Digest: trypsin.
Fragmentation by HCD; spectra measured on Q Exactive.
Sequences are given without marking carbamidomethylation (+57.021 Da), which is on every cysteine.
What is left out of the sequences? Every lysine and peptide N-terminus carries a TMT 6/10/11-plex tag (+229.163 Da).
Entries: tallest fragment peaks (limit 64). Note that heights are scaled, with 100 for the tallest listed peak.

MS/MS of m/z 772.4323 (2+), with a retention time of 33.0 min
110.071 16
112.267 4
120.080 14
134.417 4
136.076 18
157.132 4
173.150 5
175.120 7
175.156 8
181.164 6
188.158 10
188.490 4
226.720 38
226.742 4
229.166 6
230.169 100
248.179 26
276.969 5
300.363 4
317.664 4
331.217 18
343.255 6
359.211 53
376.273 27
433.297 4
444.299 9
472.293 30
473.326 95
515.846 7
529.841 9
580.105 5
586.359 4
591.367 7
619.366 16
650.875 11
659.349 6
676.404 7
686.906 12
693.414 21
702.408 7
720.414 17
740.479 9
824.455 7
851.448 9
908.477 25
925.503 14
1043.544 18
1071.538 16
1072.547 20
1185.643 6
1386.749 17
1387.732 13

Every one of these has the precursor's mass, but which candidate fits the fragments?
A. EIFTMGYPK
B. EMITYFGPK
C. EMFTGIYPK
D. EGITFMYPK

A: EIFTMGYPK. Matching the b and y ions to the spectrum gives 14 for A, 5 for B, 6 for C and 6 for D.

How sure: 0.99
Peak identities: 230.17 is whole tag | 473.33 is y2 | 359.21 is b1 | 472.29 is b2 | 376.27 is y1 | 908.48 is b6 | 693.41 is y4 | 1072.55 is y7 | 136.08 is immonium Y | 331.22 is a1 | 1043.54 is a7 | 720.41 is b4 | 619.37 is b3 | 1071.54 is b7 | 120.08 is immonium F | 925.50 is y6 | 851.45 is b5 | 444.30 is a2 | 591.37 is a3 | 702.41 is b4-H2O | 824.46 is y5 | 1185.64 is y8